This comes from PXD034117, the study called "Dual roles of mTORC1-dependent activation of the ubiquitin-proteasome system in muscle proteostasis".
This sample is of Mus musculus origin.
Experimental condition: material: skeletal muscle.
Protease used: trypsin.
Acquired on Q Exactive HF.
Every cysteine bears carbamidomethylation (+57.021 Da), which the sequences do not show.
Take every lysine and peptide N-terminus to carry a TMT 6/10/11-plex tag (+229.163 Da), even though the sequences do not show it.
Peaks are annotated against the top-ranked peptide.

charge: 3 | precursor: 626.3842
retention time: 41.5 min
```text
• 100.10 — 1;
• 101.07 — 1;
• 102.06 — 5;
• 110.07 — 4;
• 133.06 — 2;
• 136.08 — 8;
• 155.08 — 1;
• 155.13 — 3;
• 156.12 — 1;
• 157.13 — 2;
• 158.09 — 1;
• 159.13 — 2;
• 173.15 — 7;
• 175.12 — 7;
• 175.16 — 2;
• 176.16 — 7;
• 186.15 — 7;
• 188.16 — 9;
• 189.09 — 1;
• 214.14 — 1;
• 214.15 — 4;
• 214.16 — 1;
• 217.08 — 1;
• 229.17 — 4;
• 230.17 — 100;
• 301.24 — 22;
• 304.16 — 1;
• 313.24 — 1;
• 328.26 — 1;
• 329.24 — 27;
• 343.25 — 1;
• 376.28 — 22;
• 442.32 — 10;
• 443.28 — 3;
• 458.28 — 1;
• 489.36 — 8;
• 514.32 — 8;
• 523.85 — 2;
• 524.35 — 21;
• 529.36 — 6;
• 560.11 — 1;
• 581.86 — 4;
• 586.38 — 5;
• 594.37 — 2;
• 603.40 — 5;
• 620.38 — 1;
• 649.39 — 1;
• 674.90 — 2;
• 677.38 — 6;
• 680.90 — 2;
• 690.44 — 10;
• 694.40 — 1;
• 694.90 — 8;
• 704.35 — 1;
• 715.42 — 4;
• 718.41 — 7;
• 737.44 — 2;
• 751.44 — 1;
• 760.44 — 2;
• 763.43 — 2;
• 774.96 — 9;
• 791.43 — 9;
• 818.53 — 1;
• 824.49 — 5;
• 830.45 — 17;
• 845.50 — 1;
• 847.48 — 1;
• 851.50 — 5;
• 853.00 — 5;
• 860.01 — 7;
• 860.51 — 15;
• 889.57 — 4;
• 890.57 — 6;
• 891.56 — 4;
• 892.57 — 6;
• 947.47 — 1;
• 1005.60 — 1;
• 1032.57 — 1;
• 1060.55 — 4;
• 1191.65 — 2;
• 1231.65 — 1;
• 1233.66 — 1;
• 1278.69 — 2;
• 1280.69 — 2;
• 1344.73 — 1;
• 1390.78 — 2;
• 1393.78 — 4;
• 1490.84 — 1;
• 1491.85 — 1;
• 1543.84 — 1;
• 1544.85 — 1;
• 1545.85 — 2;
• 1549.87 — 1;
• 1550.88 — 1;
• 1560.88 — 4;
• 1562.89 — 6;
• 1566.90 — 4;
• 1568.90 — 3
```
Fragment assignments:
376.28  y1 +K
489.36  y2 +I
603.40  y3 +N
690.44  y4 +S
524.35  y5(2+) +K
581.86  y6(2+) +D
674.90  y8(2+) +GE
718.41  y9(2+) +S
774.96  y10(2+) +L
329.24  b1 +V
442.32  b2 +L
529.36  b3 +S
586.38  b4 +G
715.42  b5 +E
830.45  b6 +D
694.90  b9(2+) +KSN
751.44  b10(2+) +I
301.24  a1
620.38  precursor-18(3+)
102.06  E immonium
230.17  whole tag
Hits:
1. VLSGEDKSNIK [confident]
Molecular formula: C74[13C]12H148N17[15N]3O25 | Theoretical neutral mass: 1876.1238 Da | Error: +3.7 ppm | Bonds covered: 10 of 10 | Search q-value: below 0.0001 | Neutral mass: 1876.131 Da | Order taken from the database: none